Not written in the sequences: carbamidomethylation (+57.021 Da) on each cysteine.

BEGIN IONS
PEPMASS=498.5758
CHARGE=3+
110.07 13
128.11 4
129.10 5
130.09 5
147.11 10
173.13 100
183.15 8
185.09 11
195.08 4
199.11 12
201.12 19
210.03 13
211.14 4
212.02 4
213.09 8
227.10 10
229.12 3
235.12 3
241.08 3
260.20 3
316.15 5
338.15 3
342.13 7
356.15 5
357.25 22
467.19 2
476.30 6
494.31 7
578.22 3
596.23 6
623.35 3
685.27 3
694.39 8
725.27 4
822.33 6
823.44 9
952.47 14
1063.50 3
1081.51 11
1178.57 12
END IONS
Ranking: {"SLDPEEEAEHPIK": "99%"}
PTMs: none | Elemental formula: C64H100N16O25 | Calculated mass: 1492.7046 Da | Cleavages seen: 10 of 12 | From protein: Protein-glutamine gamma-glutamyltransferase E (TGM3, Q08188) | Protein's organism: Homo sapiens | Neutral mass: 1492.706 Da | Specificity: one end was not made by the enzyme | Order not shown by the fragments: S1-L2
Assigned peaks:
a2 173.13
y3 357.25
b2 201.12
y8 952.47
imm H 110.07
y10 1178.57
int PE-CO 199.11
y9 1081.51
int DP-CO 185.09
int PE 227.10
y1 147.11
int DP 213.09
y6 694.39
int PI-CO 183.15
int DPE 342.13
y4 494.31
y4-H2O 476.30
y1-H2O 129.10
int PEE 356.15
b3 316.15
y1-NH3 130.09
int PI 211.14
int HP 235.12
y9-H2O 1063.50
y2 260.20
int AEH 338.15
int LD 229.12
y5 623.35
int PEEEAE 685.27
int EAEH 467.19

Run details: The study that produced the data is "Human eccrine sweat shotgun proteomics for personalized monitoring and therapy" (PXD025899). The sample was sourced from Homo sapiens. The proteins were cleaved with trypsin. MS used: Q Exactive Plus. Note that fragments of known charge are reported as if singly charged.